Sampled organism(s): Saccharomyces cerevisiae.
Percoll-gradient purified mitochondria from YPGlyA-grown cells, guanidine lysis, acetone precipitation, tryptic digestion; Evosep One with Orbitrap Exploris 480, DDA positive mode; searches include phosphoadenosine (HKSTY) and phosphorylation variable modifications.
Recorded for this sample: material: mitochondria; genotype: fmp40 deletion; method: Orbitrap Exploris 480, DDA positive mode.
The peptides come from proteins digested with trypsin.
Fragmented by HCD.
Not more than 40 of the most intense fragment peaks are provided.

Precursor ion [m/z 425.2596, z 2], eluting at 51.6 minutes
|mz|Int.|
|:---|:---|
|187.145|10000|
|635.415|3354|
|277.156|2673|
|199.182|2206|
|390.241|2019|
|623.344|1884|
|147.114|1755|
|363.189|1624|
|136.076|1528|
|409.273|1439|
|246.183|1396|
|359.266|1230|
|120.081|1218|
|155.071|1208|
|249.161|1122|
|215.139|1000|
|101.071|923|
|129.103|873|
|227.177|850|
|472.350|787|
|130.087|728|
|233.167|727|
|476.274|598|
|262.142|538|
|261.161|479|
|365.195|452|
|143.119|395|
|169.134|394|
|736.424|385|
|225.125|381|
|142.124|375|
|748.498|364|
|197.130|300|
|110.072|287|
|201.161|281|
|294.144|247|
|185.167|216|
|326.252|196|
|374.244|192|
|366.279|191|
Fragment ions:
147.114,y1 +K
262.142,y2 +D
363.189,y3 +T
476.274,y4 +I
623.344,y5 +F
736.424,y6 +L
227.177,b2 +LL
374.244,b3 +F
129.103,y1-H2O
130.087,y1-NH3
199.182,a2
120.081,Imm-F
Candidates, best first:
1. LLFITDK - very high
Molecular formula: C41H68N8O11
Calculated mass: 848.5008 Da
Explained intensity: 27%
Taxon: Saccharomyces cerevisiae
Observed mass: 848.505 Da
Stretches of unproven order: none
Probable second peptide in the scan: TLYLLVK, 2+, precursor 425.28. Ions: b2 215.139, y2 246.183, y3 359.266, y4 472.350, y5 635.415, y6 748.498